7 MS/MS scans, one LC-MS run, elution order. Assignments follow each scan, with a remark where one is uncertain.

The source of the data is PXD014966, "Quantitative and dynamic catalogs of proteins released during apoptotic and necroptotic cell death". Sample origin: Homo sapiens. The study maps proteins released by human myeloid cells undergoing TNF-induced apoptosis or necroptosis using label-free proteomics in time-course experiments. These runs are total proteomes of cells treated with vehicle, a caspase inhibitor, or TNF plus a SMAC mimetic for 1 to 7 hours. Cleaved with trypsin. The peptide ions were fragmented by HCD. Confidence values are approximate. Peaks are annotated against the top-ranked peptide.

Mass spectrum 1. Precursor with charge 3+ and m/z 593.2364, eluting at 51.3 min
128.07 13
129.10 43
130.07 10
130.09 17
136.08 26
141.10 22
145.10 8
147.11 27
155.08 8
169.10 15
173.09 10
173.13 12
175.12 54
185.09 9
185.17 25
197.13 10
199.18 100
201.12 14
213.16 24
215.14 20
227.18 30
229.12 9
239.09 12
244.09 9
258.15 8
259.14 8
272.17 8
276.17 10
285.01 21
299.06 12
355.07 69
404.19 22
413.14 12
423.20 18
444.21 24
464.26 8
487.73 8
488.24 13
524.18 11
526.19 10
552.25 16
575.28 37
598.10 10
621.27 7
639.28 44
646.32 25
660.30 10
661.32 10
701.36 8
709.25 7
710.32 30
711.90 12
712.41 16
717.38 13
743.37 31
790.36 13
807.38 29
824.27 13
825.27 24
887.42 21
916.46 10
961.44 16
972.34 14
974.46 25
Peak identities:
175.12	y1 +R
276.17	y2 +T
423.20	y3 +M[Oxidation]
552.25	y4 +E
639.28	y5 +S
710.32	y6 +A
404.19	y7^2+ +P
227.18	b2 +IL
709.25	b6
824.27	b7 +D
259.14	y2-NH3
488.24	y4-CH4SO
575.28	y5-CH4SO
621.27	y5-H2O
646.32	y6-CH4SO
743.37	y7-CH4SO
199.18	a2
What it could be: {"ILDQGEDFPASEM[Oxidation]TR plus an iron(III) ion in place of three protons (+52.911 Da), site not determined": "90%"}
Protein match: Endoplasmic reticulum resident protein 29 (ERP29, P30040) | Residues: 209-223

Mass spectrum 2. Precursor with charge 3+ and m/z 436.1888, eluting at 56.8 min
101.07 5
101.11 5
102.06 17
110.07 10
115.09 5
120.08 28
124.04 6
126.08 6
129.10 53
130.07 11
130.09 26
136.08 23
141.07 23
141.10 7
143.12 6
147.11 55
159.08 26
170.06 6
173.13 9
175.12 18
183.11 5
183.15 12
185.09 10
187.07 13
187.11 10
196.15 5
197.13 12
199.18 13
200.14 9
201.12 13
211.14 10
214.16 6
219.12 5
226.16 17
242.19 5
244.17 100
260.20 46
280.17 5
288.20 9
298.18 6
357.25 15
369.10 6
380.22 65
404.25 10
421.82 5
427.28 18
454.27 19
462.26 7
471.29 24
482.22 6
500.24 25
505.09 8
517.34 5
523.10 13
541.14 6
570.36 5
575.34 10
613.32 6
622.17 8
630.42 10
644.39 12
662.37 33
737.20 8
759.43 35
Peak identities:
147.11	y1 +K
244.17	y2 +P
357.25	y3 +L
471.29	y4 +N
570.36	y5 +V
187.07	b2 +GE
523.10	b5 +GPE[Cation:Fe]
622.17	b6 +V
737.20	b7 +D
129.10	y1-H2O
130.09	y1-NH3
226.16	y2-H2O
454.27	y4-NH3
505.09	b5-H2O
159.08	a2
101.11	immonium K
102.06	immonium E
What it could be: {"GEGPEVDVNLPK + an iron(III) ion in place of three protons (+52.911 Da) (site open)": "90%"}
Protein match: Neuroblast differentiation-associated protein AHNAK (AHNAK, Q09666)

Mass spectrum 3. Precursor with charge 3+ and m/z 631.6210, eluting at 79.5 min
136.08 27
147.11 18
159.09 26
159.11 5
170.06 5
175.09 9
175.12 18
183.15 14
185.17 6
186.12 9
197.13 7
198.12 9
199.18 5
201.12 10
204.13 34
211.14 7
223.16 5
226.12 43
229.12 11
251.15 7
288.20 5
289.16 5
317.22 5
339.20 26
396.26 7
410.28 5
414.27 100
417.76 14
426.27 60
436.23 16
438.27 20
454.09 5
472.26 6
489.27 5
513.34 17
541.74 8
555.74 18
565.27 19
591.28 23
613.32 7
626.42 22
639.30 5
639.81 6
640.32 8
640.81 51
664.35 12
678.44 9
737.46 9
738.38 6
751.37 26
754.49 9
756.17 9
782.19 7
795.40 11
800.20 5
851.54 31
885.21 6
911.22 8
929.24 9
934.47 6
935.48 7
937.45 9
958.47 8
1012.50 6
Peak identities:
147.11	y1 +K
204.13	y2 +G
317.22	y3 +I
159.11	y3^2+
414.27	y4 +P
513.34	y5 +V
626.42	y6 +L
754.49	y7 +Q
851.54	y8 +P
426.27	y8^2+
929.24	b8
186.12	y2-H2O
396.26	y4-H2O
737.46	y7-NH3
417.76	y8-NH3^2+
782.19	b7-H2O
911.22	b8-H2O
339.20	IPQ internal
438.27	PQLV internal
What it could be: {"ATNESEDEIPQLVPIGK with an iron(III) ion in place of three protons (+52.911 Da) (unlocalised)": "90%"}
Protein match: Ribosomal L1 domain-containing protein 1 (RSL1D1, O76021) | Residues: 357-373

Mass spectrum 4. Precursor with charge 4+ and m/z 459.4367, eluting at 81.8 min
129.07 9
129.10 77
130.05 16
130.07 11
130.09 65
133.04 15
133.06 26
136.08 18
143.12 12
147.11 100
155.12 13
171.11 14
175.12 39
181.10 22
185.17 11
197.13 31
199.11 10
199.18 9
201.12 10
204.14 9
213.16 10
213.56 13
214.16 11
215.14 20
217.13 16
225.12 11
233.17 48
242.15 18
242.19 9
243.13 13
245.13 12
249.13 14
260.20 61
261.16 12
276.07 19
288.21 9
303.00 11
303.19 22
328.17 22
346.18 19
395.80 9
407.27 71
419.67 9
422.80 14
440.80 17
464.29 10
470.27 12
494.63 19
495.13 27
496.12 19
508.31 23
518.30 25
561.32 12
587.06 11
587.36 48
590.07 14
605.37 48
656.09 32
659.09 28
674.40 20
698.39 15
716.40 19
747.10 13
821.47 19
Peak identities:
147.11	y1 +K
260.20	y2 +I
407.27	y3 +F
204.14	y3^2+
508.31	y4 +T
605.37	y5 +P
303.19	y5^2+
276.07	b2 +DC[Carbamidomethyl]
587.06	b4 +EE[Cation:Fe]
747.10	b5 +C[Carbamidomethyl]
129.10	y1-H2O
130.09	y1-NH3
242.19	y2-H2O
587.36	y5-H2O
716.40	y6-H2O
328.17	PTF-H2O internal
346.18	PTF internal
133.04	immonium C(cam)
What it could be: {"DC[Carbamidomethyl]EEC[Carbamidomethyl]IQLEPTFIK with an iron(III) ion in place of three protons (+52.911 Da) (unlocalised)": "90%"}
Protein match: Stress-induced-phosphoprotein 1 (STIP1, P31948) | Residues: 416-429

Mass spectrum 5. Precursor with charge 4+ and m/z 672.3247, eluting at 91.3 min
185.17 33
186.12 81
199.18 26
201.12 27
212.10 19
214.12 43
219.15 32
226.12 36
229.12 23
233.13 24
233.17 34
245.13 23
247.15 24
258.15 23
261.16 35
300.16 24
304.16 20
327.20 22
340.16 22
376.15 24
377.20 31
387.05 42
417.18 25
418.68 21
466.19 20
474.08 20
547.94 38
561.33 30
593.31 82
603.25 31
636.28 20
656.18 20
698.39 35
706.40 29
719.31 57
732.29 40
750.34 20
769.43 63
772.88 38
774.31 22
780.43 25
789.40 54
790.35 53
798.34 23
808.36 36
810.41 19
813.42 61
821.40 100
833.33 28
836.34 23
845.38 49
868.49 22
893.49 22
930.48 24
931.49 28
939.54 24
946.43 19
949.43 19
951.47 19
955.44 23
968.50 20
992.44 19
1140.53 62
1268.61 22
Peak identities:
377.20	y3 +TEK
561.33	y5 +AL
698.39	y6 +H
769.43	y7 +A
868.49	y8 +V
939.54	y9 +A
772.88	y16^2+
821.40	y17^2+ +P
547.94	y17^3+
214.12	b2 +NV
327.20	b3 +L
833.33	b7
946.43	b8 +L
258.15	y2-H2O
789.40	y17-CH4SO^2+
186.12	a2
212.10	PGG internal
340.16	PGGGA internal
What it could be: {"NVLLDPQLVPGGGASEM[Oxidation]AVAHALTEK + an iron(III) ion in place of three protons (+52.911 Da) (site open)": "40%"}

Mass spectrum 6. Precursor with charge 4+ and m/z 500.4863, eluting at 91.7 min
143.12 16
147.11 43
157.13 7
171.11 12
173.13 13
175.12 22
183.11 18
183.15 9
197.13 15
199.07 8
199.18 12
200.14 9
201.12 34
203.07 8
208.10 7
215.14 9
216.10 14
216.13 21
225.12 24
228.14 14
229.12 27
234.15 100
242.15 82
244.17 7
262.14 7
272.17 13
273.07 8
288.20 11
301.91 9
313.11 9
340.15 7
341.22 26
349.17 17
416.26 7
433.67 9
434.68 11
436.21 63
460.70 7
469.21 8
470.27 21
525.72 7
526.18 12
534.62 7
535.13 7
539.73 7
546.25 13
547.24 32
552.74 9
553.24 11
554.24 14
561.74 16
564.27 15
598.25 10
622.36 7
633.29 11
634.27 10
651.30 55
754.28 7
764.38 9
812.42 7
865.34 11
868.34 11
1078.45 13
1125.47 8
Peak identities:
147.11	y1 +K
234.15	y2 +S
349.17	y3 +D
436.21	y4 +S
564.27	y5 +Q
651.30	y6 +S
764.38	y7 +L
242.15	b2 +LQ
341.22	b3 +V
865.34	b7
216.13	y2-H2O
547.24	y5-NH3
633.29	y6-H2O
634.27	y6-NH3
225.12	b2-NH3
143.12	GL-CO internal
171.11	GL internal
173.13	VT-CO internal
183.11	VT-H2O internal
200.14	QV-CO internal
201.12	VT internal
203.07	SD internal
216.10	SQ internal
228.14	QV internal
229.12	VE internal
What it could be: {"LQVELDNVTGLLSQSDSK plus an iron(III) ion in place of three protons (+52.911 Da), site not determined": "90%"}
Protein match: Myosin-9 (MYH9, P35579) | Residues: 1278-1295

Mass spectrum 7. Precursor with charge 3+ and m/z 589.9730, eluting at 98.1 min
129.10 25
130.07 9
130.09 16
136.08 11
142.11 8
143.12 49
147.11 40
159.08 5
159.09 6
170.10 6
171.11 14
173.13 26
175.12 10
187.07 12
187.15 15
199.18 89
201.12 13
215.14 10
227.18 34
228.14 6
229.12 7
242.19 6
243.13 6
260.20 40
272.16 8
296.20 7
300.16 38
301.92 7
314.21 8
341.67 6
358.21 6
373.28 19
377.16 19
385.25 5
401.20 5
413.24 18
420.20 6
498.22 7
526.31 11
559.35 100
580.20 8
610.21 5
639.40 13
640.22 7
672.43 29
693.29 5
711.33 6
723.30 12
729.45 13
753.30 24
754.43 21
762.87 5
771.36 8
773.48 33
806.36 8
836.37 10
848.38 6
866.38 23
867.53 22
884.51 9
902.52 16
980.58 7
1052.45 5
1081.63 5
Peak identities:
147.11	y1 +K
260.20	y2 +L
373.28	y3 +I
187.15	y3^2+
559.35	y5 +GE
672.43	y6 +I
773.48	y7 +T
902.52	y8 +E
771.36	y14^2+
227.18	b2 +IL
314.21	b3 +S
753.30	b7
866.38	b8 +I
129.10	y1-H2O
130.09	y1-NH3
242.19	y2-H2O
884.51	y8-H2O
296.20	b3-H2O
848.38	b8-H2O
199.18	a2
143.12	IG-CO internal
159.08	SA internal
171.11	IG internal
173.13	LS-CO internal
187.07	GE internal
201.12	LS internal
215.14	TI internal
243.13	IE internal
272.16	ISA internal
300.16	IGE internal
401.20	ETIG internal
What it could be: {"ILSISADIETIGEILK plus an iron(III) ion in place of three protons (+52.911 Da), site not determined": "90%"}
Protein match: Heterogeneous nuclear ribonucleoprotein K (HNRNPK, P61978) | Residues: 87-102